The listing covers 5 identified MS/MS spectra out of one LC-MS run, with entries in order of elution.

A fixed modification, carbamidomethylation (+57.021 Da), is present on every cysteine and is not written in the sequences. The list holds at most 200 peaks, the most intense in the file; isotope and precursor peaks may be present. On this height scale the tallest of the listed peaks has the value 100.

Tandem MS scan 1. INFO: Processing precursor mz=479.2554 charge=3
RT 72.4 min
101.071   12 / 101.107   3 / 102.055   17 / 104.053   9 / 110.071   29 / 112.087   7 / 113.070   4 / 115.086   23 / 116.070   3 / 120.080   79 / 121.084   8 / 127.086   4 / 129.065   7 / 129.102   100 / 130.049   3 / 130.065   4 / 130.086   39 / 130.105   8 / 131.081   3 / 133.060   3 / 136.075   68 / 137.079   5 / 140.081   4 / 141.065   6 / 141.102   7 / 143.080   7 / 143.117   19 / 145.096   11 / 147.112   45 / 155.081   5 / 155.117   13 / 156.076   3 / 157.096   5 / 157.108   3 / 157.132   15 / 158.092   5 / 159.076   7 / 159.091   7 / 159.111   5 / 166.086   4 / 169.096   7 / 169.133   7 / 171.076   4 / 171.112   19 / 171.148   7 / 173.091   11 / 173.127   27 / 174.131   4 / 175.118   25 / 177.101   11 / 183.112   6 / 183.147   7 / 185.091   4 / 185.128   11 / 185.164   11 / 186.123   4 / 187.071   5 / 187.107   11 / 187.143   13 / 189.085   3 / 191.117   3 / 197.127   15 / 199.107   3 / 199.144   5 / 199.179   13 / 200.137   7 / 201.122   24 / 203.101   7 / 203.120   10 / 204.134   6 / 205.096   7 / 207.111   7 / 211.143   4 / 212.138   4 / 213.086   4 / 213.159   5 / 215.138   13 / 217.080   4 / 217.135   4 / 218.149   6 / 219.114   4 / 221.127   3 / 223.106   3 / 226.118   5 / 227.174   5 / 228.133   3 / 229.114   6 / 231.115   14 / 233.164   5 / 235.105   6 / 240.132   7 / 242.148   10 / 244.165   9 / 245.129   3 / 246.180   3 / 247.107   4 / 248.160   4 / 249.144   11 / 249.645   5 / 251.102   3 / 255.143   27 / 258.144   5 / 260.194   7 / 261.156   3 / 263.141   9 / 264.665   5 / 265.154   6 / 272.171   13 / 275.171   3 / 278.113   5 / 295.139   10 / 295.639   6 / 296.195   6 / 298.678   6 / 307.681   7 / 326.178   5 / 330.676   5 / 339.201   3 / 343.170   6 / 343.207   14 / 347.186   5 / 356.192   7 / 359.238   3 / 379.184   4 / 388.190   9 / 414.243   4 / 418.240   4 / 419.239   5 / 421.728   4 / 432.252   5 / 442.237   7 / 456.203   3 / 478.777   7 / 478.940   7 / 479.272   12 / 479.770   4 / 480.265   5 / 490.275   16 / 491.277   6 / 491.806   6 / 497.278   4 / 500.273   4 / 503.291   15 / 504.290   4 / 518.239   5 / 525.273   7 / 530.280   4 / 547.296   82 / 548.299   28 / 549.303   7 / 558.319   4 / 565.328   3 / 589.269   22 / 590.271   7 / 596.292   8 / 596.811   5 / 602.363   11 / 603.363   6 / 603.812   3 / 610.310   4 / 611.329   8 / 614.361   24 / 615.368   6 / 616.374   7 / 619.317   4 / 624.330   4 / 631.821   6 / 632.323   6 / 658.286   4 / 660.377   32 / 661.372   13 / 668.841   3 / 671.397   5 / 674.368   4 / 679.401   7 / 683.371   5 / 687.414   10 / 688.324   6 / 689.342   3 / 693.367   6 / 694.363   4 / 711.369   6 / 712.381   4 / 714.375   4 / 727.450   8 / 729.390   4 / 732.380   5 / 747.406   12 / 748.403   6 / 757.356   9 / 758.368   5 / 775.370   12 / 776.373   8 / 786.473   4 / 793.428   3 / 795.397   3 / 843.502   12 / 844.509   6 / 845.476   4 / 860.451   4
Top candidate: ADRVM(+15.99)VSIGFAPR selected as M+1
Est. probability: 99%
Mods: oxidation on M5; Share of listed intensity explained: 29%
Peak labels:
175.118,y1
272.171,y2
343.207,y3
490.275,y4
547.296,y5
660.377,y6
747.406,y7
187.071,b2
343.170,b3
442.237,b4
589.269,b5
295.139,b5^2
775.370,b7
388.190,b7^2
157.108,y1-H2O
158.092,y1-NH3
255.143,y2-NH3
326.178,y3-NH3
729.390,y7-H2O
525.273,b5-CH4SO
711.369,b7-CH4SO
757.356,b7-H2O
379.184,b7-H2O^2
159.076,a2
414.243,a4
240.132,int(SIG-H2O)
258.144,int(SIG)
518.239,int(DRVM(+15.99))
104.053,immonium M
112.087,immonium R-NH3
120.080,immonium F
121.084,immonium F isotope
295.639,b5^2 isotope
491.277,y4 isotope
548.299,y5 isotope
549.303,y5 2nd isotope
590.271,b5 isotope
748.403,y7 isotope
776.373,b7 isotope

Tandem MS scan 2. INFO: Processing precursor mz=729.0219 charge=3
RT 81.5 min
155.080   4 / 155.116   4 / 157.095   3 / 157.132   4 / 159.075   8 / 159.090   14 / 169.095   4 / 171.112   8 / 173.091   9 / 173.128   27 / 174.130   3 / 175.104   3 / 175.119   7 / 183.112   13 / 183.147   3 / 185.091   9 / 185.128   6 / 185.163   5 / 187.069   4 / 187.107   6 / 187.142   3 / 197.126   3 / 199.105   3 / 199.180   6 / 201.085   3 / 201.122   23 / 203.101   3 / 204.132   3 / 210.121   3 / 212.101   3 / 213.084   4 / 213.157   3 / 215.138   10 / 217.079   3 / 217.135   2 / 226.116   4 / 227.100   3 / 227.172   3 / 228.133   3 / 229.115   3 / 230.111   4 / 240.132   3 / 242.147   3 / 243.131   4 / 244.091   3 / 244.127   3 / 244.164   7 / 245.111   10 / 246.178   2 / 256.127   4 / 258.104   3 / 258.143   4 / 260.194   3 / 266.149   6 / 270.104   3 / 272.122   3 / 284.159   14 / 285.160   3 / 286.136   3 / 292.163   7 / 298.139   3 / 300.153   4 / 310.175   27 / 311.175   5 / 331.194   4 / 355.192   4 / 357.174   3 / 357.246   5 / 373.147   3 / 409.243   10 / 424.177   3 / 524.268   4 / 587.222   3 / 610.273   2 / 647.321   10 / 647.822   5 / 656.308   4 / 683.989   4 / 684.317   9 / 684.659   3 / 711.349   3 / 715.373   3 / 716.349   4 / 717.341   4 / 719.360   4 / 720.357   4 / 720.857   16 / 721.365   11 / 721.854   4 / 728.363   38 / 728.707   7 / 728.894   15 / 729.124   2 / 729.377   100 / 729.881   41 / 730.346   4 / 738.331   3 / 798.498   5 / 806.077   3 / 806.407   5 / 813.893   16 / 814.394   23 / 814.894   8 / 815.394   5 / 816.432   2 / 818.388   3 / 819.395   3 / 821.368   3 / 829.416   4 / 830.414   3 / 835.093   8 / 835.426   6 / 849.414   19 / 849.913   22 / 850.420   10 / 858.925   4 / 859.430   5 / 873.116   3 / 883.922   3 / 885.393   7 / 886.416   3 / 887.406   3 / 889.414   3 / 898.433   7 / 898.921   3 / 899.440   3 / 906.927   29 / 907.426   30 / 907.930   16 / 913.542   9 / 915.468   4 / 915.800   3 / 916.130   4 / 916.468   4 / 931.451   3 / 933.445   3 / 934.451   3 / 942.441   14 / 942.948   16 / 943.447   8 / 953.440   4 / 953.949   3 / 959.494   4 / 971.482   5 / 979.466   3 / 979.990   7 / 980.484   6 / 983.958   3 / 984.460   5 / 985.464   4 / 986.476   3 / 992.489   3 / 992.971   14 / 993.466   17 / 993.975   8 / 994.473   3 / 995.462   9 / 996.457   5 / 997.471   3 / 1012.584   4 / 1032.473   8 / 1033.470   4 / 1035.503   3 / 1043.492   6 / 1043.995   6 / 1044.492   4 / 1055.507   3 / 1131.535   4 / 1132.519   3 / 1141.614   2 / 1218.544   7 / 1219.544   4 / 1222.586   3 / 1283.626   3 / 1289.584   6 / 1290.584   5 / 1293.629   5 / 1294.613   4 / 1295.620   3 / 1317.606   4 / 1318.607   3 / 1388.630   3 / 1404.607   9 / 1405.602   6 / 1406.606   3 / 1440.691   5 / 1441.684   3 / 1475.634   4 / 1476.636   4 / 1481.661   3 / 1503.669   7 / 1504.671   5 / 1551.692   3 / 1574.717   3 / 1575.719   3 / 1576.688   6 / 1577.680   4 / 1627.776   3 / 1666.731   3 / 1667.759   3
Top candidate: VTTAN(+0.98)AWFAARPSGTEDVYK
Est. probability: 99%
Mods: deamidation on N5; Precursor mass error: -2.2 ppm; Share of listed intensity explained: 42%
Peak labels:
310.175,y2
409.243,y3
524.268,y4
995.462,y9
1222.586,y11
1293.629,y12
647.321,y12^2
1440.691,y13
720.857,y13^2
813.893,y14^2
849.414,y15^2
906.927,y16^2
942.441,y17^2
992.971,y18^2
1043.492,y19^2
201.122,b2
716.349,b14^2
292.163,y2-H2O
933.445,y17-H2O^2
983.958,y18-H2O^2
984.460,y18-NH3^2
183.112,b2-H2O
284.159,b3-H2O
355.192,b4-H2O
173.128,a2
155.080,int(TA-H2O)
157.095,int(PS-CO)
159.075,int(GT)
173.091,int(TA)
185.091,int(PS)
187.069,int(AN(+0.98))
203.101,int(TT)
373.147,int(N(+0.98)AW)
159.090,immonium W
174.130,a2 isotope
285.160,b3-H2O isotope
311.175,y2 isotope
647.822,y12^2 isotope
721.365,y13^2 isotope
814.394,y14^2 isotope
814.894,y14^2 2nd isotope
815.394,y14^2 3rd isotope
849.913,y15^2 isotope
850.420,y15^2 2nd isotope
907.426,y16^2 isotope
907.930,y16^2 2nd isotope
942.948,y17^2 isotope
943.447,y17^2 2nd isotope
993.466,y18^2 isotope
993.975,y18^2 2nd isotope
994.473,y18^2 3rd isotope
996.457,y9 isotope
1043.995,y19^2 isotope
1044.492,y19^2 2nd isotope
1441.684,y13 isotope

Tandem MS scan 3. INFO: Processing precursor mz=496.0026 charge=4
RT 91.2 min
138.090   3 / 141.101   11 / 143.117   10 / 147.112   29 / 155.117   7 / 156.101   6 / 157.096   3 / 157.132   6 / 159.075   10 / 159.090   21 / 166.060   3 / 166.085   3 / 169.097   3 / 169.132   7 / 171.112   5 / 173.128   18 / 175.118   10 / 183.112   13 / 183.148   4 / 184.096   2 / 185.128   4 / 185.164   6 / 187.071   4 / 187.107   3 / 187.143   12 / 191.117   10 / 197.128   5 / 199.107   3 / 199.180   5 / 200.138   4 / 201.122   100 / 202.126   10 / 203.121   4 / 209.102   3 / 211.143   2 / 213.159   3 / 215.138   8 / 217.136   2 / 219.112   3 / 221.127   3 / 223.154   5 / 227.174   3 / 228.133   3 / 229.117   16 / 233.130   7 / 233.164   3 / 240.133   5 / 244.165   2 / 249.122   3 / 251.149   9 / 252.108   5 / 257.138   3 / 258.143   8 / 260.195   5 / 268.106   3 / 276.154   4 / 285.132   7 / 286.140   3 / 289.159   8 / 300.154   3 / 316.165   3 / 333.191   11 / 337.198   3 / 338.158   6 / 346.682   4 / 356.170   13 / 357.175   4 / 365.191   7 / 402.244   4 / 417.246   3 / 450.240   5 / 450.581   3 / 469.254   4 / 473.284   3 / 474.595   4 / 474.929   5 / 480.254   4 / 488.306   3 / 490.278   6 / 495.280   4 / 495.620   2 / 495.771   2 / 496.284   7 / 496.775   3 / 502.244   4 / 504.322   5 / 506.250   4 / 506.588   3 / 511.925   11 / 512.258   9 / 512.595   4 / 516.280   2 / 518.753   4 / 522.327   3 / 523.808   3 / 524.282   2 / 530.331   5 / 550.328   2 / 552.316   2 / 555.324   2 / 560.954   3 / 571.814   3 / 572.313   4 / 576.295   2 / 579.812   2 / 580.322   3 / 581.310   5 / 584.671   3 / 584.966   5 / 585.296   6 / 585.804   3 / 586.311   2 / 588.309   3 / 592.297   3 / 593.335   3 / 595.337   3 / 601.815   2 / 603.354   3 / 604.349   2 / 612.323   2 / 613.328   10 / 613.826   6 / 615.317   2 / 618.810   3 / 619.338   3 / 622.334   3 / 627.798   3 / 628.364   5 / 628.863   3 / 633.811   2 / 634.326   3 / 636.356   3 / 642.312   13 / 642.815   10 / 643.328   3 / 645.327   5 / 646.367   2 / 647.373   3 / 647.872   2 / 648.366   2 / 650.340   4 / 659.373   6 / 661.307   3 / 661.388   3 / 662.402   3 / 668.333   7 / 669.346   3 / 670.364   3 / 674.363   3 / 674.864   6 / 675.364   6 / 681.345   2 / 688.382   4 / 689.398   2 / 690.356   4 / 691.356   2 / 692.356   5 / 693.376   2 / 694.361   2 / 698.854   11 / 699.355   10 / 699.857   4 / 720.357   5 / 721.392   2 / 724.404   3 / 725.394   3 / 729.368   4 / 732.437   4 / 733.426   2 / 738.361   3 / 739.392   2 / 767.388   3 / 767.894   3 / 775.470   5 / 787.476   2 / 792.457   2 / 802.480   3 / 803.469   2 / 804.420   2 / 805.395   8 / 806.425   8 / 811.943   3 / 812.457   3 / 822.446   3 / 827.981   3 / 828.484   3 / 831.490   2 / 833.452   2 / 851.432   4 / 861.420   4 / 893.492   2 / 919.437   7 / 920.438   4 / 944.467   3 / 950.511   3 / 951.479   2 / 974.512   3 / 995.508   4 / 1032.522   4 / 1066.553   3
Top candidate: DLAFHLGGHINHSTFWK selected as M+1
Est. probability: 99%
Mods: none; Share of listed intensity explained: 35%
Peak labels:
147.112,y1
333.191,y2
480.254,y3
581.310,y4
668.333,y5
805.395,y6
919.437,y7
1032.522,y8
585.296,y9^2
642.312,y11^2
698.854,y12^2
767.388,y13^2
511.925,y13^3
560.954,y14^3
229.117,b2
300.154,b3
316.165,y2-NH3
576.295,y9-H2O^2
201.122,a2
228.133,int(LGG)
252.108,int(GGH)
356.170,int(AFH)
365.191,int(HIN)
469.254,int(LAFH)
159.090,immonium W
202.126,a2 isotope
357.175,int(AFH) isotope
512.258,y13^3 isotope
512.595,y13^3 2nd isotope
642.815,y11^2 isotope
699.355,y12^2 isotope
699.857,y12^2 2nd isotope
767.894,y13^2 isotope
920.438,y7 isotope

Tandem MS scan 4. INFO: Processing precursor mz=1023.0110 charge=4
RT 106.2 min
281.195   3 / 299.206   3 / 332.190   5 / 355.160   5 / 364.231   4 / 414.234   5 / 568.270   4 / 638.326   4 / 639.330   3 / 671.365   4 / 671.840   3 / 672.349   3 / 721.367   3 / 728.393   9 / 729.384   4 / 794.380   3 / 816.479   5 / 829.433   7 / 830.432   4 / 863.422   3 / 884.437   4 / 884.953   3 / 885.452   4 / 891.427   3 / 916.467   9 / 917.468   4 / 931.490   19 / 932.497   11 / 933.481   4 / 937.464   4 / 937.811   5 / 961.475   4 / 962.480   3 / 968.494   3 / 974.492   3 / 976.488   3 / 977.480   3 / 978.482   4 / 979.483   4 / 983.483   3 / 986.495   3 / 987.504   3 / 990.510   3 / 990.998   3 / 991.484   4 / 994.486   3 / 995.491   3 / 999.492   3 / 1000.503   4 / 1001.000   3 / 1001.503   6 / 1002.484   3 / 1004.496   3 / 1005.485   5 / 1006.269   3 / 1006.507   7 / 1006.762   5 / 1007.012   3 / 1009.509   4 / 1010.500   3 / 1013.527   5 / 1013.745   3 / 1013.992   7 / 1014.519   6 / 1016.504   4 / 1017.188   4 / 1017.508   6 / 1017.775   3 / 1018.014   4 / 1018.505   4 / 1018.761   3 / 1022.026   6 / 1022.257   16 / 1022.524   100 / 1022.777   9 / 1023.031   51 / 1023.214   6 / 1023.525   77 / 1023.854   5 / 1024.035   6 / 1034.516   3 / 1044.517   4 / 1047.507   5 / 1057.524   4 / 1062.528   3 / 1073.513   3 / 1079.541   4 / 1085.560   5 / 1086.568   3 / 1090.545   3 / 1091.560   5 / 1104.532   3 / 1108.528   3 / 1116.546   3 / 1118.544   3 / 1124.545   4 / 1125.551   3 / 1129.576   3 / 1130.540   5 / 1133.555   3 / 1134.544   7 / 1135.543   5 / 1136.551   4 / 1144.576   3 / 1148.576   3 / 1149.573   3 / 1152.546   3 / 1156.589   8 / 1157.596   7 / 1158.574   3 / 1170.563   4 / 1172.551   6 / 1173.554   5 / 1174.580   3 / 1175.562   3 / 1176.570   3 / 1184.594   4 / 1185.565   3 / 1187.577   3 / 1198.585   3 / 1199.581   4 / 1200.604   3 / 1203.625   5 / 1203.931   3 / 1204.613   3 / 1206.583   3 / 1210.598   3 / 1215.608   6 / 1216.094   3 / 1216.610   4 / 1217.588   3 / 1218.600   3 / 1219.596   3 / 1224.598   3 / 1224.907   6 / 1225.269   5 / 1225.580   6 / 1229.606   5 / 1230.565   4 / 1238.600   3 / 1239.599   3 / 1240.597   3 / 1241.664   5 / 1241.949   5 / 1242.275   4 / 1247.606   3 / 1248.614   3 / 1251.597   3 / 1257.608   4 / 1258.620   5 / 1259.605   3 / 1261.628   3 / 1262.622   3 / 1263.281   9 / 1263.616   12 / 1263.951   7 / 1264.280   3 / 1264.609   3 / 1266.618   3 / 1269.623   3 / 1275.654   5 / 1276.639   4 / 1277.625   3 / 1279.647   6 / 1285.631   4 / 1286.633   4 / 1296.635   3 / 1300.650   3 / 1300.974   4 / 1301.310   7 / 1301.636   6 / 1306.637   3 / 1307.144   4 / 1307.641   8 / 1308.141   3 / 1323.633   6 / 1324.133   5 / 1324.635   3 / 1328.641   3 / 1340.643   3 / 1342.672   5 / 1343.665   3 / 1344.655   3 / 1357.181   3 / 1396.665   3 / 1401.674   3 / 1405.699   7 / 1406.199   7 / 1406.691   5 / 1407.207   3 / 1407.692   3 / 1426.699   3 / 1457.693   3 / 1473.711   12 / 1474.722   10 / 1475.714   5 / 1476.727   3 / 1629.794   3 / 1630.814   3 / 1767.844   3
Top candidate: LIHPQQVDPGAEGVDTGDYITIHGVPEISMSTGPEIAGGK selected as M+3
Est. probability: 90%
Mods: none; Share of listed intensity explained: 20%
Peak labels:
332.190,y4
671.365,y7
728.393,y8
829.433,y9
916.467,y10
1047.507,y11
1134.544,y12
1247.606,y13
1473.711,y15
1629.794,y17
990.998,y20^2
977.480,y29^3
364.231,b3
816.479,b7
931.490,b8
1085.560,b10
1156.589,b11
1285.631,b12
1342.672,b13
671.840,b13^2
721.367,b14^2
1257.608,b24^2
1057.524,b30^3
1229.606,y13-H2O
1206.583,y24-NH3^2
1248.614,b24-H2O^2
355.160,int(PGAE)
568.270,int(PQQVD)
830.432,y9 isotope
917.468,y10 isotope
932.497,b8 isotope
1086.568,b10 isotope
1135.543,y12 isotope
1136.551,y12 2nd isotope
1157.596,b11 isotope
1286.633,b12 isotope
1343.665,b13 isotope
1474.722,y15 isotope
1475.714,y15 2nd isotope
1476.727,y15 3rd isotope

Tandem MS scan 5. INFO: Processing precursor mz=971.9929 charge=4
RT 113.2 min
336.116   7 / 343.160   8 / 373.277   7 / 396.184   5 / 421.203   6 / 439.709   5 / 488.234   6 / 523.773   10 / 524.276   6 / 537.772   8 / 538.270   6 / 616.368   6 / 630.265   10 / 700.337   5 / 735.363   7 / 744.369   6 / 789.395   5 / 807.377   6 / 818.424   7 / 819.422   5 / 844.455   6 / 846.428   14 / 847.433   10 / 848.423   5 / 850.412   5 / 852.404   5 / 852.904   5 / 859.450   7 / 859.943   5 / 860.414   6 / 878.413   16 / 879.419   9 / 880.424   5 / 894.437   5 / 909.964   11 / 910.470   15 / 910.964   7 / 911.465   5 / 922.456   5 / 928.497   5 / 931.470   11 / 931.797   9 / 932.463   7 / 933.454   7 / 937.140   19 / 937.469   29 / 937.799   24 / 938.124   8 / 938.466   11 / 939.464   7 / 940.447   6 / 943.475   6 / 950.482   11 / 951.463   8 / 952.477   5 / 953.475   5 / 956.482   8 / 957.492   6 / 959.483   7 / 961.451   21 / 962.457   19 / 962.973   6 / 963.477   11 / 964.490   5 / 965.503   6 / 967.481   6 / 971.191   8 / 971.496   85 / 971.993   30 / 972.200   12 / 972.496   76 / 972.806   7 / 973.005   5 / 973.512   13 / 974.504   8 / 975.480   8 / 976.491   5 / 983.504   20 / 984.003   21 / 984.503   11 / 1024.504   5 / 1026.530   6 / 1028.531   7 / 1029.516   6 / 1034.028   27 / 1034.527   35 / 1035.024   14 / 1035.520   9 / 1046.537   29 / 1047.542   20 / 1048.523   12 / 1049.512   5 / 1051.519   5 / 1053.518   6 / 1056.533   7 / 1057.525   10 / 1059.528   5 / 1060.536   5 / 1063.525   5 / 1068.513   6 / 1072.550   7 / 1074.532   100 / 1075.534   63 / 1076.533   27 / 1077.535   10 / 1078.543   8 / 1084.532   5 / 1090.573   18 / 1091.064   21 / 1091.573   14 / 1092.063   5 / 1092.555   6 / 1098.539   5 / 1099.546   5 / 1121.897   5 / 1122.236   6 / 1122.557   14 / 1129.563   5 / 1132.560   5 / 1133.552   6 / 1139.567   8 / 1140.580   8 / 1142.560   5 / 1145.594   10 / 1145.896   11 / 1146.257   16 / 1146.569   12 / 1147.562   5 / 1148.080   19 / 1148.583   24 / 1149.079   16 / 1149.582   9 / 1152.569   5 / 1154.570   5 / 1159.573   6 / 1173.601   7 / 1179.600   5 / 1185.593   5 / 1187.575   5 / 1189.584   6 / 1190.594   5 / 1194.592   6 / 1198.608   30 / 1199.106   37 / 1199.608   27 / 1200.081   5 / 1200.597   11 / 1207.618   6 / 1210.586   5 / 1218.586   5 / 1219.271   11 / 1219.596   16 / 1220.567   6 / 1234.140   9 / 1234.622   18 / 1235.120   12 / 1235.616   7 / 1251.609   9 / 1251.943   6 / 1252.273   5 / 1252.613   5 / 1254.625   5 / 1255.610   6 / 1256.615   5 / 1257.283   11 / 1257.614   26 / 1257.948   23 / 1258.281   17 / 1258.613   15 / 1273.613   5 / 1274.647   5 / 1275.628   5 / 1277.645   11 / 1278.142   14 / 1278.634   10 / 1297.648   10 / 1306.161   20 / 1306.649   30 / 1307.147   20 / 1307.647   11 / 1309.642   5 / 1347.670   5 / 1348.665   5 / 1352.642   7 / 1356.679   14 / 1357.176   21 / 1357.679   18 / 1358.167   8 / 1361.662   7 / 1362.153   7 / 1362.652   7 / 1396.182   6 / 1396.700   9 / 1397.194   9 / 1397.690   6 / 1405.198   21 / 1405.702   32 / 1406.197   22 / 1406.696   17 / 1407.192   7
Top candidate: LDGYAMRAPVPTGSATDLTFTASRETTVEEVNEILK selected as M+2
Est. probability: 99%
Mods: none; Share of listed intensity explained: 53%
Peak labels:
373.277,y3
616.368,y5
859.450,y15^2
909.964,y16^2
983.504,y17^2
1034.028,y18^2
1090.573,y19^2
1148.080,y20^2
1198.608,y21^2
1234.140,y22^2
1277.645,y23^2
1306.161,y24^2
1356.679,y25^2
1405.198,y26^2
937.140,y26^3
1121.897,y31^3
1145.594,y32^3
1257.283,y35^3
807.377,b7
878.413,b8
439.709,b8^2
975.480,b9
488.234,b9^2
1074.532,b10
537.772,b10^2
744.369,b15^2
852.404,b17^2
959.483,b19^2
956.482,y8-NH3
974.504,y17-H2O^2
1139.567,y20-NH3^2
1189.584,y21-H2O^2
1297.648,y24-NH3^2
1347.670,y25-H2O^2
1396.182,y26-H2O^2
860.414,b8-H2O
1056.533,b10-H2O
1057.525,b10-NH3
1154.570,b11-NH3
1254.625,b12-H2O
1255.610,b12-NH3
700.337,b14-NH3^2
735.363,b15-H2O^2
950.482,b19-H2O^2
1024.504,b20-NH3^2
1046.537,a10
336.116,int(DGY)
343.160,int(EVN)
538.270,b10^2 isotope
852.904,b17^2 isotope
879.419,b8 isotope
880.424,b8 2nd isotope
910.470,y16^2 isotope
910.964,y16^2 2nd isotope
911.465,y16^2 3rd isotope
937.469,y26^3 isotope
937.799,y26^3 2nd isotope
957.492,y8-NH3 isotope
976.491,b9 isotope
984.003,y17^2 isotope
984.503,y17^2 2nd isotope
1034.527,y18^2 isotope
1035.024,y18^2 2nd isotope
1035.520,y18^2 3rd isotope
1047.542,a10 isotope
1075.534,b10 isotope
1076.533,b10 2nd isotope
1077.535,b10 3rd isotope
1122.236,y31^3 isotope
1148.583,y20^2 isotope
1149.079,y20^2 2nd isotope
1149.582,y20^2 3rd isotope
1199.106,y21^2 isotope
1199.608,y21^2 2nd isotope
1256.615,b12-NH3 isotope
1257.614,y35^3 isotope
1257.948,y35^3 2nd isotope
1258.281,y35^3 3rd isotope
1278.142,y23^2 isotope
1278.634,y23^2 2nd isotope
1357.176,y25^2 isotope
1357.679,y25^2 2nd isotope
1405.702,y26^2 isotope
1406.197,y26^2 2nd isotope
1406.696,y26^2 3rd isotope

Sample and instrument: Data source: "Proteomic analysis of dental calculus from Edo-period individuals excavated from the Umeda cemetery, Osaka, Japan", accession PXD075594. Palaeoproteomic analysis of dental calculus from premodern commoners buried in an urban cemetery, used to identify dietary proteins and assess the accessibility of food items. Calculus from each individual was extracted separately, and EDTA and pellet fractions were analysed by LC-MS/MS alongside bone collagen stable isotope analysis. Conditions of this sample: organism: Homo sapiens; material: dental calculus (archaeological). Cleaved with trypsin. Spectra from Q Exactive Plus, fragmentation method HCD.